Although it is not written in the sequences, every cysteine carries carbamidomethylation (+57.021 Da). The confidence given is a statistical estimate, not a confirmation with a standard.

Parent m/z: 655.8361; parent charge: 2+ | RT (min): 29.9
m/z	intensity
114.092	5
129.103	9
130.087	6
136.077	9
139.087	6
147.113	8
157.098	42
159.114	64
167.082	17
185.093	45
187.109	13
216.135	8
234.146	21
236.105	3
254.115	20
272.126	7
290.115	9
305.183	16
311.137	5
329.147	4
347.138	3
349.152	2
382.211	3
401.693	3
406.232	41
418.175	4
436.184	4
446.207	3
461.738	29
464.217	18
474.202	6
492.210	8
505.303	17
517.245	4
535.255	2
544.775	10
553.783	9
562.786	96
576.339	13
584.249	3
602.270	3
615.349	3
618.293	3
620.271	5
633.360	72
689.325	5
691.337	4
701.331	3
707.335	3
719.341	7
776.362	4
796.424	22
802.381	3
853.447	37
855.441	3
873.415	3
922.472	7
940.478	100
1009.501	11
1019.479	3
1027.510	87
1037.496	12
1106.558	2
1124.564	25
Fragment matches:
ion	m/z
y1	147.113
y2	234.146
y3	305.183
y4	406.232
y5	505.303
y6	576.339
y7	633.360
y8	796.424
y9	853.447
y10	940.478
y11	1027.510
y12	1124.564
y12 2+	562.786
b2	187.109
y1-H2O	129.103
y1-NH3	130.087
y2-H2O	216.135
y7-H2O	615.349
y10-H2O	922.472
y10-H2O 2+	461.738
y11-H2O	1009.501
y12-H2O	1106.558
y12-H2O 2+	553.783
a2	159.114
internal PS-CO	157.098
internal PS-H2O	167.082
internal PS	185.093
internal PSS-H2O	254.115
internal PSS	272.126
internal PSSG	329.147
internal GYGA	349.152
internal PSSGY	492.210
imm Y	136.077
Leading candidate: SVPSSGYGAVTASK, 0.99
Chemical formula: C56H91N15O21; Calculated monoisotopic mass: 1309.6514 Da; Precursor error: +4.8 ppm; Species: Homo sapiens; Neutral mass: 1309.658 Da

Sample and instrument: The sample originates from Homo sapiens. Fragmentation method: HCD.